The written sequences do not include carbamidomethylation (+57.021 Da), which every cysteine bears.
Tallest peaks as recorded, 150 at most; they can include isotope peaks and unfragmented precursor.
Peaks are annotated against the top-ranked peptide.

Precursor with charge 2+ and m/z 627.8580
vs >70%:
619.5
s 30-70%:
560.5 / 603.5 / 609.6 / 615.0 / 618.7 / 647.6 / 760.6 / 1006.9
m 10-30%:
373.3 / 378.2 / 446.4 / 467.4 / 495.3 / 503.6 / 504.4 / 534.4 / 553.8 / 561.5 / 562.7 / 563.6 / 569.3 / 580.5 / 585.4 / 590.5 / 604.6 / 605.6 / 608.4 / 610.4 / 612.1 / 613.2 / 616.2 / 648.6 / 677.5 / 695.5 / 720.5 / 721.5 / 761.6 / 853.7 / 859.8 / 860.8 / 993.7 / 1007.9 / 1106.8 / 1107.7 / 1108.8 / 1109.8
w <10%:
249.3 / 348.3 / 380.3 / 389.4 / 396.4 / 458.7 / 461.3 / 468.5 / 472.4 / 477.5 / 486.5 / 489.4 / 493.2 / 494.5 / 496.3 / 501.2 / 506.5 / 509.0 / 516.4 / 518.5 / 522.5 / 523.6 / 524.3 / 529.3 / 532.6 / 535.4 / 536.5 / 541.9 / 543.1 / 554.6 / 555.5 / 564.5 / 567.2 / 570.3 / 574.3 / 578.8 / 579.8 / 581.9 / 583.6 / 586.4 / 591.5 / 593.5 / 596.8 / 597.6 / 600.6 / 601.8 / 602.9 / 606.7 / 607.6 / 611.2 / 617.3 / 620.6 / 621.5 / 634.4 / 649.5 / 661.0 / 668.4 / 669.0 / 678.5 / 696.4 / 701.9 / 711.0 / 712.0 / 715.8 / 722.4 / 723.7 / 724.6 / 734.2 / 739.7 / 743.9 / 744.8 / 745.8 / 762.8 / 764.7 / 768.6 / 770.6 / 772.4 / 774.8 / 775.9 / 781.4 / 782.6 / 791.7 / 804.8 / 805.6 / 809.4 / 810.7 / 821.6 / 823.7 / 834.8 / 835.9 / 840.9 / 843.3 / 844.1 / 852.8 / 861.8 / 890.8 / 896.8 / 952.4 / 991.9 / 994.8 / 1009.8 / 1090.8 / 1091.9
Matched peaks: 249.3 b2 | 378.2 b3-18 | 396.4 b3 | 446.4 y4 | 467.4 a4 | 477.5 b4-18 | 495.3 b4 | 496.3 b4+i | 503.6 y5 | 560.5 y6 | 561.5 y6+i | 580.5 a5 | 590.5 b5-18 | 591.5 b5-18+i | 608.4 b5 | 618.7 precursor-18^2 | 647.6 y7 | 648.6 y7+i | 677.5 b6-18 | 678.5 b6-18+i | 695.5 b6 | 696.4 b6+i | 760.6 y8 | 761.6 y8+i | 859.8 y9 | 1006.9 y10 | 1007.9 y10+i | 1009.8 b10 | 1107.7 y11 | 1108.8 b11 | 1109.8 b11+i
Suggested sequence: FTFVLSGGSIVK [secure]
Formula: C60H95N13O16 | Theoretical neutral mass: 1253.7020 Da | Error: -0.4 ppm | Matched intensity: 39% | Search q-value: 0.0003 | Neutral mass: 1253.701 Da

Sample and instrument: Species of origin: Selaginella moellendorffii. Conditions of this sample: run type: fraction series; material: green tissue; extract: native protein extract, size exclusion chromatography; fraction: SEC fraction 30. The protease used was trypsin. Spectra were acquired on Orbitrap Fusion Lumos. Expect fragment mass errors of up to 0.5 m/z.